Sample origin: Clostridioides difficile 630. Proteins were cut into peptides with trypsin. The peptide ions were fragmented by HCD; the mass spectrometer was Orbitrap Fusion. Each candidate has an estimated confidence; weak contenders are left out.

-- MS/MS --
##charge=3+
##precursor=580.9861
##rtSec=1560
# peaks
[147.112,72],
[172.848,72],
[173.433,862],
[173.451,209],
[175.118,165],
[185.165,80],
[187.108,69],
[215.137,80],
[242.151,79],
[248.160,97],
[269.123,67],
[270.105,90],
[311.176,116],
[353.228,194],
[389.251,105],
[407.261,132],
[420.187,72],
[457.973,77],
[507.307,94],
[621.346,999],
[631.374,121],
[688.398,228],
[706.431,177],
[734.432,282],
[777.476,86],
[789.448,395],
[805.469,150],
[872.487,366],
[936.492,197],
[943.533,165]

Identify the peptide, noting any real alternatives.
RPVPGNIAM(ox)TGEITLR (99%)

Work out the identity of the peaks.
y1 = 175.118 | internal-IT = 215.137 | internal-PGN = 269.123 | b6++ = 311.176 | b3 = 353.228 | y3 = 389.251 | b5 = 507.307 | b6 = 621.346 | y5 = 631.374 | y6 = 688.398 | a7 = 706.431 | b7 = 734.432 | a8 = 777.476 | y7 = 789.448 | b8 = 805.469 | y8-CH4SO = 872.487 | y8 = 936.492

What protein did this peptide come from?
Lon protease (lon, Q180E4), residues 702 to 717.